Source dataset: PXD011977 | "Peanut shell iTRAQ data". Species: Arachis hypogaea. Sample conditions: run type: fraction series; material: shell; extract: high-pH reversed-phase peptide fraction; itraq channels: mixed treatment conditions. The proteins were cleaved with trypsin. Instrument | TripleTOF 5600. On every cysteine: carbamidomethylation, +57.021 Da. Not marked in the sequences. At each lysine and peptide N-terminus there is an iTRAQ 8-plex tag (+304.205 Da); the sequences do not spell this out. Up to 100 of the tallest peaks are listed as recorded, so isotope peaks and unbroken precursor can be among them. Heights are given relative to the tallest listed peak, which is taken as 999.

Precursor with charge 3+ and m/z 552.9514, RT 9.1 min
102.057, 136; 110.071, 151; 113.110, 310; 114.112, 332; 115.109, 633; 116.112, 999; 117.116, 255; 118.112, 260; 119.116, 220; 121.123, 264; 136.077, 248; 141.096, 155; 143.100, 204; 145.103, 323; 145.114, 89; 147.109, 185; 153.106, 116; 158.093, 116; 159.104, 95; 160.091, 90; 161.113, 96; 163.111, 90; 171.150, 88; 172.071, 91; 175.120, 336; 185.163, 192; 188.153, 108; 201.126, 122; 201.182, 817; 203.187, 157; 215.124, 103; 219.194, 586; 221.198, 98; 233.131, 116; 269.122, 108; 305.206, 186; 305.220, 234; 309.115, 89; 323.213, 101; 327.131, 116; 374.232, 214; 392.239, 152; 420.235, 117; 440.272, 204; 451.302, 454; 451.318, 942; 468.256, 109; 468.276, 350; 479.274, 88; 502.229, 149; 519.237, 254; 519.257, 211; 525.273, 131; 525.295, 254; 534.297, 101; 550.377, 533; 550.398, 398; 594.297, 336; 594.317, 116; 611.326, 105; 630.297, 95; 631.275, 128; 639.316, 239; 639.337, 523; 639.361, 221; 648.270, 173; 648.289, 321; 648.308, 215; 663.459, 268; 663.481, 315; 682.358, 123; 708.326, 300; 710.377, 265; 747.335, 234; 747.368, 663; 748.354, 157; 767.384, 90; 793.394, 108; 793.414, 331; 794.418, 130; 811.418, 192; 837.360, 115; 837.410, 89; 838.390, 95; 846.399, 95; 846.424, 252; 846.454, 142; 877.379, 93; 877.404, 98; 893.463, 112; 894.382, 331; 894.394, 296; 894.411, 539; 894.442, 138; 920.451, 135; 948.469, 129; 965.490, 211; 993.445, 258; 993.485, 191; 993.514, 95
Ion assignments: 175.120 -> y1, 519.257 -> y4, 648.289 -> y5, 747.368 -> y6, 846.424 -> y7, 468.276 -> b1, 525.295 -> b2, 639.337 -> b3, 710.377 -> b4, 811.418 -> b5, 158.093 -> y1-NH3, 502.229 -> y4-NH3, 630.297 -> y5-H2O, 631.275 -> y5-NH3, 793.414 -> b5-H2O, 893.463 -> b6-NH3, 136.077 -> Y immonium, 113.110 -> reporter, 114.112 -> reporter, 115.109 -> reporter, 116.112 -> reporter, 117.116 -> reporter, 118.112 -> reporter, 119.116 -> reporter, 794.418 -> b5-H2O 13C
Potential peptides:
1. YGNATVVENTER, 0.99
PTMs: only the fixed ones; Backbone bonds with an ion: 9 of 11; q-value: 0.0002; Order not fixed by the main ion series: N9-E11